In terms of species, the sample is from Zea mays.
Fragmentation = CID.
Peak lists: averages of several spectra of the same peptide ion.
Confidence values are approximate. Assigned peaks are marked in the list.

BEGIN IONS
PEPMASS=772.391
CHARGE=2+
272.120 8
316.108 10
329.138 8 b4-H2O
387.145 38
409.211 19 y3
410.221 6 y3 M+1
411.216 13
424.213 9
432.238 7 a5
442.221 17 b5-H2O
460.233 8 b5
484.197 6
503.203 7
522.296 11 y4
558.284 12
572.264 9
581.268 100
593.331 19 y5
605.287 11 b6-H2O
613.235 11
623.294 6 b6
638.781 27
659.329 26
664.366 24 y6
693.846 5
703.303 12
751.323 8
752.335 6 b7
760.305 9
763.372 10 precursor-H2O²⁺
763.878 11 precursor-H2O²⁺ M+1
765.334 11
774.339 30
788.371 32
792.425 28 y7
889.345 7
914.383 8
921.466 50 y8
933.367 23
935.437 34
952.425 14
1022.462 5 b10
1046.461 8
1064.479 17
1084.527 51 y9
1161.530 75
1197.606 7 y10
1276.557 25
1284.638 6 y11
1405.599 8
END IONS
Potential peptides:
#1 SATSLYEQAAIAYR: confident, 99%
Modified residues: none
Matched intensity: 34%
Cleavages seen: 9 of 13
Order not fixed by the main ion series: S1-T3, A12-R14